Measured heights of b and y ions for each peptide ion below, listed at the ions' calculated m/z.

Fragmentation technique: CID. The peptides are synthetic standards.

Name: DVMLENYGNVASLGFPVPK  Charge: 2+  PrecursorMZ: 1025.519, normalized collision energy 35
<pre>
644.38;100.0 <y6>
915.53;95.6 <y9>
1185.66;86.4 <y12>
1135.51;64.8 <b10>
844.49;64.8 <y8>
1806.87;64.3 <b17>
1406.66;61.3 <b13>
1610.75;59.3 <b15>
440.29;49.0 <y4>
1463.68;45.5 <b14>
1206.55;45.1 <b11>
865.38;42.4 <b7>
1462.77;40.0 <y14>
587.36;38.8 <y5>
1348.73;37.5 <y13>
757.46;31.8 <y7>
588.27;22.0 <b5>
852.95;20.4 <y16++>
918.47;20.2 <y17++>
1014.60;18.8 <y10>
1293.58;18.0 <b12>
1591.81;16.6 <y15>
1128.64;16.6 <y11>
702.31;9.1 <b6>
922.40;8.7 <b8>
459.23;6.5 <b4>
731.89;4.8 <y14++>
796.41;4.1 <y15++>
346.14;3.6 <b3>
1036.44;2.9 <b9>
1707.80;2.9 <b16>
1903.93;2.8 <b18>
343.23;2.8 <y3>
458.27;2.3 <y9++>
1704.90;2.3 <y16>
593.33;1.5 <y12++>
507.80;0.6 <y10++>
</pre>

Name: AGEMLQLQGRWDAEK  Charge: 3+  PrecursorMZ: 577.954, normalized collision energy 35
<pre>
737.88;100.0 <y12++>
672.36;91.3 <y11++>
615.81;83.2 <y10++>
802.40;52.8 <y13++>
551.79;41.5 <y9++>
830.91;32.6 <y14++>
431.21;30.0 <y7++>
495.24;22.8 <y8++>
502.23;15.1 <b5>
258.11;12.4 <b3>
793.38;9.3 <b14++>
389.15;9.1 <b4>
542.78;7.0 <b10++>
743.38;6.3 <b7>
276.16;5.7 <y2>
693.34;4.6 <b12++>
630.29;4.4 <b6>
871.43;4.1 <b8>
648.30;4.0 <y5>
347.19;3.5 <y3>
402.70;3.4 <y6++>
728.85;1.7 <b13++>
804.40;0.8 <y6>
861.42;0.6 <y7>
635.82;0.5 <b11++>
989.48;0.4 <y8>
928.46;0.2 <b9>
1084.56;0.2 <b10>
</pre>

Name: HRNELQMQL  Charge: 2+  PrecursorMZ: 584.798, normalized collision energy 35
<pre>
519.25;100.0 <b8++>
519.26;100.0 <y4>
778.40;21.4 <b6>
455.22;20.2 <b7++>
389.70;15.6 <b6++>
909.44;14.6 <b7>
650.34;14.1 <b5>
260.16;10.2 <y2>
537.25;9.5 <b4>
391.20;5.8 <y3>
632.34;3.9 <y5>
294.17;3.6 <b2>
408.21;2.4 <b3>
269.13;1.6 <b4++>
761.39;1.2 <y6>
1037.49;1.0 <b8>
875.43;0.9 <y7>
1031.53;0.6 <y8>
516.27;0.5 <y8++>
</pre>

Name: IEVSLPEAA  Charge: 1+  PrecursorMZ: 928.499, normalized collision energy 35
<pre>
387.19;100.0 <y4>
542.32;26.0 <b5>
839.45;24.8 <b8>
587.30;7.9 <y6>
500.27;5.6 <y5>
686.37;5.4 <y7>
639.37;5.0 <b6>
768.41;4.4 <b7>
429.23;3.7 <b4>
342.20;1.7 <b3>
290.13;0.6 <y3>
815.41;0.3 <y8>
</pre>

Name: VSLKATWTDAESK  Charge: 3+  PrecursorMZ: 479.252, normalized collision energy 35
<pre>
625.32;100.0 <y11++>
668.84;97.8 <y12++>
645.32;87.6 <b12++>
434.22;80.5 <y4>
549.25;48.6 <y5>
650.30;33.6 <y6>
325.65;23.9 <y6++>
393.73;21.9 <b7++>
444.25;20.6 <b8++>
786.45;15.4 <b7>
600.37;15.0 <b6>
234.14;14.3 <y2>
187.11;13.8 <b2>
601.81;10.1 <b11++>
418.69;8.8 <y7++>
501.77;6.7 <b9++>
568.78;4.7 <y10++>
428.29;4.4 <b4>
537.28;4.1 <b10++>
363.19;3.6 <y3>
469.22;2.8 <y8++>
275.13;2.5 <y5++>
300.69;2.4 <b6++>
887.50;2.2 <b8>
836.38;2.0 <y7>
499.32;1.6 <b5>
1008.46;1.1 <y9>
504.74;1.0 <y9++>
147.11;0.5 <y1>
937.43;0.5 <y8>
1002.53;0.5 <b9>
1073.56;0.3 <b10>
250.17;0.2 <b5++>
182.10;0.1 <y3++>
1136.56;0.1 <y10>
</pre>

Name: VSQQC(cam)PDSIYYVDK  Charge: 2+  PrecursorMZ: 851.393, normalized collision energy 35
<pre>
687.33;100.0 <y5>
524.27;59.6 <y4>
1099.53;51.4 <y9>
758.34;40.9 <y12++>
801.86;38.0 <y13++>
1015.45;37.0 <b9>
1178.51;34.1 <b10>
1440.65;32.5 <b12>
1387.62;31.0 <y11>
1259.56;25.0 <y10>
1341.58;22.4 <b11>
887.45;22.4 <y7>
444.23;22.0 <y7++>
800.42;17.2 <y6>
262.14;14.9 <y2>
361.21;14.4 <y3>
1555.67;12.3 <b13>
815.34;11.8 <b7>
902.37;5.3 <b8>
1515.68;2.9 <y12>
700.31;2.2 <b6>
315.17;2.1 <b3>
443.22;1.2 <b4>
1002.48;1.0 <y8>
1602.71;0.5 <y13>
</pre>

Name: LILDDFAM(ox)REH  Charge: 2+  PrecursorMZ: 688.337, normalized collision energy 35
<pre>
575.25;100.0 <y9++>
1220.60;64.6 <b10>
659.29;53.0 <y5>
806.36;52.3 <y6>
921.39;34.3 <y7>
1036.42;31.5 <y8>
631.80;27.7 <y10++>
588.26;24.6 <y4>
1149.50;24.3 <y9>
518.71;22.9 <y8++>
570.31;18.3 <b5>
610.80;14.6 <b10++>
461.20;14.0 <y7++>
227.18;13.6 <b2>
441.22;11.7 <y3>
455.29;10.3 <b4>
1091.56;8.1 <b9>
403.68;6.7 <y6++>
788.42;5.1 <b7>
285.12;4.9 <y2>
935.45;4.0 <b8>
717.38;3.9 <b6>
340.26;3.8 <b3>
330.15;3.3 <y5++>
546.28;2.3 <b9++>
1262.58;0.7 <y10>
</pre>

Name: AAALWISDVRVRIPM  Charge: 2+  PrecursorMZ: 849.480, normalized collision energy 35
<pre>
870.53;100.0 <y7>
669.89;71.3 <b12++>
774.95;53.1 <b14++>
828.43;44.0 <b8>
435.77;35.6 <y7++>
713.40;31.1 <b7>
726.43;28.2 <b13++>
513.28;23.0 <b5>
626.37;18.3 <b6>
742.92;16.9 <y12++>
686.38;15.0 <y11++>
778.44;13.3 <y13++>
615.36;13.2 <y5>
1083.59;10.7 <b10>
1072.59;9.1 <y9>
985.56;8.9 <y8>
516.30;8.5 <y4>
771.47;8.0 <y6>
327.20;5.8 <b4>
927.49;5.0 <b9>
1182.66;4.7 <b11>
542.30;4.4 <b10++>
247.11;4.2 <y2>
1451.85;4.0 <b13>
1185.68;3.9 <y10>
1371.76;3.4 <y11>
593.34;3.3 <y10++>
493.28;2.8 <y8++>
536.80;1.8 <y9++>
1548.90;1.8 <b14>
360.20;1.6 <y3>
1338.76;0.9 <b12>
1484.84;0.6 <y12>
</pre>

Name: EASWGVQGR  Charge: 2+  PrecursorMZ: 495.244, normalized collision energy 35
<pre>
516.29;100.0 <y5>
360.20;91.0 <y3>
232.14;34.2 <y2>
351.69;19.6 <y6++>
395.20;18.1 <y7++>
459.27;17.6 <y4>
789.40;14.8 <y7>
702.37;13.5 <y6>
474.20;5.9 <b4>
201.09;4.1 <b2>
630.29;4.0 <b6>
288.12;4.0 <b3>
758.35;3.0 <b7>
531.22;2.6 <b5>
175.12;1.7 <y1>
430.72;1.5 <y8++>
815.37;0.4 <b8>
860.44;0.3 <y8>
230.14;0.1 <y4++>
</pre>